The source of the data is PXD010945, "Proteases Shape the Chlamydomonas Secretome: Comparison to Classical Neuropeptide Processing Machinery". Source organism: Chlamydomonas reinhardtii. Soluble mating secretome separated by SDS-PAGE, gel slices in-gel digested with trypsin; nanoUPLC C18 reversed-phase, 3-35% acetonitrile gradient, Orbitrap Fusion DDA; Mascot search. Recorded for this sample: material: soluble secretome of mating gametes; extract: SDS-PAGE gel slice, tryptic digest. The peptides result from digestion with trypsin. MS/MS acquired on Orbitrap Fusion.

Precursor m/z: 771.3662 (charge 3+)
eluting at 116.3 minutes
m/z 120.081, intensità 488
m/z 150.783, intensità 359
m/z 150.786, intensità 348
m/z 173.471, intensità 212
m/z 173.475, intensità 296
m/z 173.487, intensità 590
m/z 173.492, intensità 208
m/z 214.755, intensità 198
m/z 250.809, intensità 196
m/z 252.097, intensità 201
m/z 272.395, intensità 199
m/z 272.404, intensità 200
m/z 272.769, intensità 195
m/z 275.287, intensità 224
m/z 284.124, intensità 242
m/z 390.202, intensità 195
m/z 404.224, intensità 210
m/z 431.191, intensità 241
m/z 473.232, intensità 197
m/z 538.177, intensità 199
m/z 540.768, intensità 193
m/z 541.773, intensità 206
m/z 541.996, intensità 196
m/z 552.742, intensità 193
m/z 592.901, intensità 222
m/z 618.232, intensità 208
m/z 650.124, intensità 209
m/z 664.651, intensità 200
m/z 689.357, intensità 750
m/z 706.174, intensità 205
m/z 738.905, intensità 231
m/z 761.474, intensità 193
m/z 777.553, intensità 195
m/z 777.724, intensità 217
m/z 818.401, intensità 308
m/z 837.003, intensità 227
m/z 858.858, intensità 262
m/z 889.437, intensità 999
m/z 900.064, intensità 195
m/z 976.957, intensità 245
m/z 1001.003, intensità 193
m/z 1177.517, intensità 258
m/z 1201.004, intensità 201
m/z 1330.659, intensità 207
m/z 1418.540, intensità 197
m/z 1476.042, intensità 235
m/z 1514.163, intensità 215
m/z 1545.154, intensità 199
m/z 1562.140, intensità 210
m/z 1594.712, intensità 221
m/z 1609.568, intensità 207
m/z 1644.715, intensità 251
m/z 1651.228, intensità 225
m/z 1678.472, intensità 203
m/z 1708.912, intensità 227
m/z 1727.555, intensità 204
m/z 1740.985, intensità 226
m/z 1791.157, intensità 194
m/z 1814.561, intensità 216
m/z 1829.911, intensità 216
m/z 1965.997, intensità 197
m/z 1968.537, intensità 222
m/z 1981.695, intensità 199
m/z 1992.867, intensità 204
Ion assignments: 404.224 = y3, 689.357 = y6, 818.401 = y7, 889.437 = y8, 390.202 = b3, 1177.517 = b10, 284.124 = int(PAD), 431.191 = int(FPAD), 120.081 = immonium F
Possible peptides:
* ELFENNFPADFVAEGLDQTR | 90%
Precursor mass error: +0.5 ppm | Share of listed intensity explained: 23% | Backbone bonds with an ion: 6 of 19 | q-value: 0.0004 | Protein's organism: Chlamydomonas reinhardtii | Precursor neutral mass: 2311.077 Da | Order taken from the database: E1-F3, E4-D10, F11-V12, G15-D17, Q18-R20